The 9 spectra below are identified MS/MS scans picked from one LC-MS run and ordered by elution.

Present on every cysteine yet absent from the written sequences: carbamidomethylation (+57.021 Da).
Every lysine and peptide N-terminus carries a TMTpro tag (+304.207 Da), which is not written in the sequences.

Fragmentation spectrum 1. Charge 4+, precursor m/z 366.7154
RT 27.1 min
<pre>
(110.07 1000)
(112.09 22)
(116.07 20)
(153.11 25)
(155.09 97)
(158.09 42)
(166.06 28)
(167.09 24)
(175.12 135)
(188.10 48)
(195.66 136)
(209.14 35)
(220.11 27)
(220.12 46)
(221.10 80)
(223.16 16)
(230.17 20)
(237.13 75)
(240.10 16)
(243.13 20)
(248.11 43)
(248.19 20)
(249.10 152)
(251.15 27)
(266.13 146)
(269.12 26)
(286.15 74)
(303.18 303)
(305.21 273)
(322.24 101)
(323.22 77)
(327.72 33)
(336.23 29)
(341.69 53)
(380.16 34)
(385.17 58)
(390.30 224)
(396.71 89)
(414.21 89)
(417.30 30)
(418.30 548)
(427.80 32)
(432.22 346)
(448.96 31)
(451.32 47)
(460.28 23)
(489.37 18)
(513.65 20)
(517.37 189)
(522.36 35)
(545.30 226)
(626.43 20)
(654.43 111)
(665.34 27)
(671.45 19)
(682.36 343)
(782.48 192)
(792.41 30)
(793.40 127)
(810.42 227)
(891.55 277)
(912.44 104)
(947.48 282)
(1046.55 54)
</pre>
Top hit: IVHQHLEQR (99%)
Measured neutral mass: 1462.832 Da
Stretches of unproven order: none
Marked peaks:
ion	m/z
Imm-H	110.07
Imm-R-17	112.09
y1-17	158.09
y1	175.12
VH-28 internal	209.14
HL-28 internal	223.16
VH internal	237.13
LE internal	243.13
HL internal	251.15
HQ internal	266.13
y2-17	286.15
y2	303.18
tag ion	305.21
b3(2+)	327.72
y5(2+)	341.69
a1	390.30
y6-18(2+)	396.71
y3-18	414.21
b1	418.30
y3	432.22
b5(2+)	460.28
a2	489.37
b2	517.37
y4	545.30
a3	626.43
b3	654.43
y5-17	665.34
y5	682.36
b4	782.48
y6-18	792.41
y6-17	793.40
y6	810.42
y7	947.48
y8	1046.55

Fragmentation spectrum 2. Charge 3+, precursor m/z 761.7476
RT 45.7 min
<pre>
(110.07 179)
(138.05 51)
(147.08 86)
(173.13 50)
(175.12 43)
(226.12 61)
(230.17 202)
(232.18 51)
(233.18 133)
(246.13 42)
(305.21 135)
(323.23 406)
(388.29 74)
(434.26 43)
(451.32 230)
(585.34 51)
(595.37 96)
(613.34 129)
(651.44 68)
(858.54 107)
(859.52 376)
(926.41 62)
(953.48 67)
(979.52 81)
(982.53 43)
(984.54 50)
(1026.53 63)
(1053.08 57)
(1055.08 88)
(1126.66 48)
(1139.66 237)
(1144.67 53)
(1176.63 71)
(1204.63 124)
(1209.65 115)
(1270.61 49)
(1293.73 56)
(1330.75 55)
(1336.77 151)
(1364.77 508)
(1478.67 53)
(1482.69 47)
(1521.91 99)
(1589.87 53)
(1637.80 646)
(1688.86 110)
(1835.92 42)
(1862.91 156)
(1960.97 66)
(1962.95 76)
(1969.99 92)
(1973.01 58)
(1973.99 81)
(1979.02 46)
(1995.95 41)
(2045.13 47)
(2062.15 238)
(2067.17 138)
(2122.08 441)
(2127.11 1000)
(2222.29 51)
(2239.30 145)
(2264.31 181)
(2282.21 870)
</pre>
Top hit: FKETSEGGEDSGK (90%)
Measured neutral mass: 2282.221 Da
Stretches of unproven order: F1-E3, T4-E6, G7-D10, S11-G12
Marked peaks:
ion	m/z
tag ion	305.21
y1	451.32
y3	595.37
y7	953.48
y10	1270.61
b6	1330.75
b10	1688.86

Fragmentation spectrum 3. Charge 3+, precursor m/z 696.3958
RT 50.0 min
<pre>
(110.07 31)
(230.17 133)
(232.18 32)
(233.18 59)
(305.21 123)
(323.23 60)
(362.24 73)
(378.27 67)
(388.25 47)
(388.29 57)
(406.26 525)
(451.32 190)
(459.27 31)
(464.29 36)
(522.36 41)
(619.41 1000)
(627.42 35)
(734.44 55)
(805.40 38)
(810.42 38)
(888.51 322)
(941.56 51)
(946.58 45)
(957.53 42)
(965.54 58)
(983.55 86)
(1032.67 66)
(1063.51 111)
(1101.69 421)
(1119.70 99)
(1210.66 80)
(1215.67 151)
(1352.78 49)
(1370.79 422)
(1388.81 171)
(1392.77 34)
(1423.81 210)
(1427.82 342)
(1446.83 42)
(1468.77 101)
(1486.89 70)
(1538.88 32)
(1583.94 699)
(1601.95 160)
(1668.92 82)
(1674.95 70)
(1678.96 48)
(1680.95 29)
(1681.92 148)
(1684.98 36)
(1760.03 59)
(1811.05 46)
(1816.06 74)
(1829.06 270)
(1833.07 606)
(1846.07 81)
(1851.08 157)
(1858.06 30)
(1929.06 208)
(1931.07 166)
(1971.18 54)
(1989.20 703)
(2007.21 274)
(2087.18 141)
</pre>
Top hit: TPPKS[Phospho]PGDPAK (99%)
Measured neutral mass: 2086.166 Da
Stretches of unproven order: P2-K4, P6-G7
Marked peaks:
ion	m/z
tag ion	305.21
a1	378.27
b1	406.26
y1	451.32
y2	522.36
y3	619.41
PPK internal	627.42
y4	734.44
b10-17(2+)	810.42
y6	888.51
y7-98	957.53
b4	1032.67
b5-98	1101.69
b8-98	1370.79
b8	1468.77
y9-98	1486.89
b10-98	1538.88
y10-98	1583.94
y10	1681.92
parent	2087.18

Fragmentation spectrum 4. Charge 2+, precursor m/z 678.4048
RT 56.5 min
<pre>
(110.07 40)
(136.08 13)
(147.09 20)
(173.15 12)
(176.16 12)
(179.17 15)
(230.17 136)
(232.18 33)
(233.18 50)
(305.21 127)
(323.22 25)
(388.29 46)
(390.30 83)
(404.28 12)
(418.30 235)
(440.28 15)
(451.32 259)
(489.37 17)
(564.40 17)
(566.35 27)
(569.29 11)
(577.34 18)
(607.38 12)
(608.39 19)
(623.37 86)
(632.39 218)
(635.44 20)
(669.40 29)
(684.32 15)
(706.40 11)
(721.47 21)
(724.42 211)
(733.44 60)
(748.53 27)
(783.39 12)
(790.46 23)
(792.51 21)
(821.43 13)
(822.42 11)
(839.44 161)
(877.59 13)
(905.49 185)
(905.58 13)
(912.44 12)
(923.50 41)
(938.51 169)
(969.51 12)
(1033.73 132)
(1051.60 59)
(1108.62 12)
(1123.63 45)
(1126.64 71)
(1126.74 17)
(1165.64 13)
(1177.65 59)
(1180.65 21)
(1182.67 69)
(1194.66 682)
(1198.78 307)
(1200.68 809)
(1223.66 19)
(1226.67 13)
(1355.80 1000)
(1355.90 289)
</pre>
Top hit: LVDTGDK (99%)
Measured neutral mass: 1354.795 Da
Stretches of unproven order: none
Marked peaks:
ion	m/z
tag ion	305.21
a1	390.30
b1	418.30
y1	451.32
a2	489.37
y2	566.35
y3	623.37
b3	632.39
parent-18(2+)	669.40
y4-18	706.40
y4	724.42
b4	733.44
b5	790.46
y5-18	821.43
y5-17	822.42
y5	839.44
b6	905.49
y6	938.51
parent	1355.80

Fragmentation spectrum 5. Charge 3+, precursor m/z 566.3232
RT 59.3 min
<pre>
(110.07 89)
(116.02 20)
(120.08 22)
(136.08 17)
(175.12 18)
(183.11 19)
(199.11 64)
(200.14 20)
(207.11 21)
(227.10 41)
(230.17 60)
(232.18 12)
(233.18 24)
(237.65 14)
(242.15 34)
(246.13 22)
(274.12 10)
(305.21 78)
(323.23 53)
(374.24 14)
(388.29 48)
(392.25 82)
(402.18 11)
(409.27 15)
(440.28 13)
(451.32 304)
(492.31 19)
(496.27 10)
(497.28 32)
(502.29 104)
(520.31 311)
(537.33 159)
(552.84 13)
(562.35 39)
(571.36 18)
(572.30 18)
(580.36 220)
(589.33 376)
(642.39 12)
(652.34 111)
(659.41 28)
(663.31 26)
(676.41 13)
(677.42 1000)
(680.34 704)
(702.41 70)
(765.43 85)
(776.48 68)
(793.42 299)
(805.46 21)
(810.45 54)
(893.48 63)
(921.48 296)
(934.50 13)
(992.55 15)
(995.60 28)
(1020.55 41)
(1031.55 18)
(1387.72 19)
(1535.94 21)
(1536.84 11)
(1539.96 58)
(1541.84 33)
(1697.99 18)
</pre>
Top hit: SQCLQVPEK (99%)
Measured neutral mass: 1695.948 Da
Stretches of unproven order: none
Marked peaks:
ion	m/z
PE-28 internal	199.11
PE internal	227.10
LQ internal	242.15
CL-28 internal	246.13
CL internal	274.12
tag ion	305.21
b1	392.25
QCL internal	402.18
y1	451.32
a2	492.31
b2-18	502.29
b2	520.31
y2-18	562.35
y2	580.36
y7(2+)	589.33
a3	652.34
y3-18	659.41
b3-17	663.31
y3	677.42
b3	680.34
a4	765.43
y4	776.48
b4	793.42
a5	893.48
b5	921.48
a6	992.55
b6	1020.55

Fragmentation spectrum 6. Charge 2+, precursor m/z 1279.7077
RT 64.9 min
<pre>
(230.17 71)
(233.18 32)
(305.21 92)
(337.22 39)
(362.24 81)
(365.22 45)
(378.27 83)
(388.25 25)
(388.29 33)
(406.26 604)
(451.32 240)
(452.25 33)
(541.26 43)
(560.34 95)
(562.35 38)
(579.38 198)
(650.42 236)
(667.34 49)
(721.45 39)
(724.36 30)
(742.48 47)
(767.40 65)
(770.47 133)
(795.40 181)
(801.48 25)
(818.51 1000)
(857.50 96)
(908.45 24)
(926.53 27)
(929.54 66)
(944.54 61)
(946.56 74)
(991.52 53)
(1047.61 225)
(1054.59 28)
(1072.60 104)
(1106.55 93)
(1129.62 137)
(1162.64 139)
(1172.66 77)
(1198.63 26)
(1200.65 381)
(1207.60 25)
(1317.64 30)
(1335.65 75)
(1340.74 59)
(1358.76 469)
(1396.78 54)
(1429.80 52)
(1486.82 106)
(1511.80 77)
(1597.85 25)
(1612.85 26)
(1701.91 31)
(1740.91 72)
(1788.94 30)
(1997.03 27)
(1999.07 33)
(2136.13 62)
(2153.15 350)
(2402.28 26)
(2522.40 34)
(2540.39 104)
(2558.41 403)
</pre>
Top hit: TPGPLSSQGAPVDTQPAAQK (99%)
Measured neutral mass: 2557.401 Da
Stretches of unproven order: P2-G3, P4-L5, P11-V12
Marked peaks:
ion	m/z
tag ion	305.21
PGPL internal	365.22
a1	378.27
b1	406.26
y1	451.32
PGPLS internal	452.25
PVDTQ internal	541.26
b3	560.34
y2-17	562.35
y2	579.38
y3	650.42
y4	721.45
a5	742.48
b5	770.47
y5-17	801.48
y5	818.51
b6	857.50
b7-18	926.53
y6-17	929.54
b7	944.54
y6	946.56
y17-17(2+)	991.52
y7	1047.61
b8-18	1054.59
b8	1072.60
b9	1129.62
y8	1162.64
a10	1172.66
b10	1200.65
y10-18	1340.74
y10	1358.76
b12	1396.78
y11	1429.80
y12	1486.82
b13	1511.80
y13-17	1597.85
b14	1612.85
y14	1701.91
b15	1740.91
y15	1788.94
y17	1999.07
y19-17	2136.13
y19	2153.15
parent	2558.41

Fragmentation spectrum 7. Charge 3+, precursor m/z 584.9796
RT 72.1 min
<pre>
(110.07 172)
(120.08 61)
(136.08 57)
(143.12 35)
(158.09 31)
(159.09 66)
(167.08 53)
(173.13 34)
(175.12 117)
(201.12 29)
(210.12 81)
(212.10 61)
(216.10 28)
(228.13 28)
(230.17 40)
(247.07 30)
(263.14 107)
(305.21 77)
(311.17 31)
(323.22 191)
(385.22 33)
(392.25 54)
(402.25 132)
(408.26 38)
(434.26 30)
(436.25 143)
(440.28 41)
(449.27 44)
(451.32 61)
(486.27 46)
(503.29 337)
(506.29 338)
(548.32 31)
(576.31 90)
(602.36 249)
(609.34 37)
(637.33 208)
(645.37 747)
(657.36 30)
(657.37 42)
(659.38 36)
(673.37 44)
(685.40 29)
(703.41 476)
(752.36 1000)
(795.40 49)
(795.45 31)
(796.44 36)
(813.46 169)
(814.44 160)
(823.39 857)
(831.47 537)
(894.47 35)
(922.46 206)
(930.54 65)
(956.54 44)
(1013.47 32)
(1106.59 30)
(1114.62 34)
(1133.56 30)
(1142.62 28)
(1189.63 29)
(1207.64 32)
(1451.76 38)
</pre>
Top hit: SGGMDAVQTVTGGLR (99%)
Measured neutral mass: 1751.917 Da
Stretches of unproven order: G12-L14
Marked peaks:
ion	m/z
y1-17	158.09
TV-28 internal	173.13
y1	175.12
TV internal	201.12
TGG internal	216.10
VQ internal	228.13
MD internal	247.07
tag ion	305.21
y4-17	385.22
b1	392.25
y4	402.25
b2	449.27
y5-17	486.27
y5	503.29
b3	506.29
y6	602.36
a4	609.34
b4	637.33
y7-18	685.40
y7	703.41
b5	752.36
a6	795.40
y8-18	813.46
y8-17	814.44
b6	823.39
y8	831.47
a7	894.47
b7	922.46
y9	930.54
b9-18	1133.56

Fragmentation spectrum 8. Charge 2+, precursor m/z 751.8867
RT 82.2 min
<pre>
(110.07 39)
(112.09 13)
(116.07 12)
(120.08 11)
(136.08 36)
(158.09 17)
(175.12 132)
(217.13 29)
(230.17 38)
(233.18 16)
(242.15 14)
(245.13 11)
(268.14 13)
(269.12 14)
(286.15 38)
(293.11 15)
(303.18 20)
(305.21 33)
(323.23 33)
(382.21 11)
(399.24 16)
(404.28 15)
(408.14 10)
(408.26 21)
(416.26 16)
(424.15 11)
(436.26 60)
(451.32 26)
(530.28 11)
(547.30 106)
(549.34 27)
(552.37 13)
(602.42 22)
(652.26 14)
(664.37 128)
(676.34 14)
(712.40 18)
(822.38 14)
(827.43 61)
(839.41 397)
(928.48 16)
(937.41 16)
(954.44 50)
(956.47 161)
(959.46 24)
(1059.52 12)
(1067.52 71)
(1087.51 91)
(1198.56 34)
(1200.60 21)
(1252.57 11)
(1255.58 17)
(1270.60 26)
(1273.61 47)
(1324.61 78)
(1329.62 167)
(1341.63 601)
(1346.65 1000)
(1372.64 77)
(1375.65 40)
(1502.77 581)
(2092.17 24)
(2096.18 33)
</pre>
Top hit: MLDYEMLQR (99%)
Measured neutral mass: 1501.759 Da
Stretches of unproven order: none
Marked peaks:
ion	m/z
Imm-R-17	112.09
Imm-Y	136.08
y1-17	158.09
y1	175.12
y2-17	286.15
y2	303.18
tag ion	305.21
y3-17	399.24
DYE internal	408.14
a1	408.26
y3	416.26
YEM internal	424.15
b1	436.26
y4-17	530.28
y4	547.30
b2	549.34
b3	664.37
y5	676.34
y6-17	822.38
b4	827.43
y6	839.41
a5	928.48
y7-17	937.41
y7	954.44
b5	956.47
a6	1059.52
y8	1067.52
b6	1087.51
b7	1200.60
parent	1502.77

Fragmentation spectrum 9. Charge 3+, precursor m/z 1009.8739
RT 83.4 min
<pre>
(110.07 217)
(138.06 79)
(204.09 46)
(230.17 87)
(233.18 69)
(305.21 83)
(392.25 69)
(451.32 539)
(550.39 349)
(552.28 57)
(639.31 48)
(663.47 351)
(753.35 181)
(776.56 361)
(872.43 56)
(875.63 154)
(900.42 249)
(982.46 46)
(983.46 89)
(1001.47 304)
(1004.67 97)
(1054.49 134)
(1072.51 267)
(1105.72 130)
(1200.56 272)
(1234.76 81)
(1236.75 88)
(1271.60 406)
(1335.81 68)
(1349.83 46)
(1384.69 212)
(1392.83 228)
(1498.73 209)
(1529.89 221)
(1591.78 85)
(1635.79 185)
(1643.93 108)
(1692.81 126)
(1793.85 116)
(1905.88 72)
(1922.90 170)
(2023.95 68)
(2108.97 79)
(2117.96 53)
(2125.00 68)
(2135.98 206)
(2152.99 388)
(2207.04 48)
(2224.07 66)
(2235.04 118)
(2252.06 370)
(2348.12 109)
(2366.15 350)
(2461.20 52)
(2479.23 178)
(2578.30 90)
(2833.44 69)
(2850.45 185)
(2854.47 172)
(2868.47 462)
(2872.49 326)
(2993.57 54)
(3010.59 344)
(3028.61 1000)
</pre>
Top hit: SCSNFTAQALNHGTETEVLLVK (99%)
Measured neutral mass: 3026.600 Da
Stretches of unproven order: none
Marked peaks:
ion	m/z
Imm-H	110.07
tag ion	305.21
b1	392.25
y1	451.32
y2	550.39
b2	552.28
b3	639.31
y3	663.47
b4	753.35
y4	776.56
a5	872.43
y5	875.63
b5	900.42
b6-18	983.46
b6	1001.47
y6	1004.67
b7-18	1054.49
b7	1072.51
y7	1105.72
b8	1200.56
y8	1234.76
b9	1271.60
y9	1335.81
b10	1384.69
y10	1392.83
b11	1498.73
y11	1529.89
b12	1635.79
y12	1643.93
b13	1692.81
b14	1793.85
b15-17	1905.88
b15	1922.90
b16	2023.95
a17	2125.00
b17-17	2135.98
b17	2152.99
a18	2224.07
b18-17	2235.04
b18	2252.06
b19-17	2348.12
b20-17	2461.20

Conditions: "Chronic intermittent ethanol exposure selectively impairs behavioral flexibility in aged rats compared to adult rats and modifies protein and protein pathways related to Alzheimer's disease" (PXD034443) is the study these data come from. Organism(s): Rattus norvegicus. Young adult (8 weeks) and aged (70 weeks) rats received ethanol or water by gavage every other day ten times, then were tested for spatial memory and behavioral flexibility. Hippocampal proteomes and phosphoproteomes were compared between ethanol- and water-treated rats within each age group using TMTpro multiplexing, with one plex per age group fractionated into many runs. Experimental condition: material: hippocampus; time: young adult (8 weeks old at start); tmt mix: ethanol gavage and water gavage rats; fraction: 2. Digestion: trypsin. Instrument for these spectra: Q Exactive HF.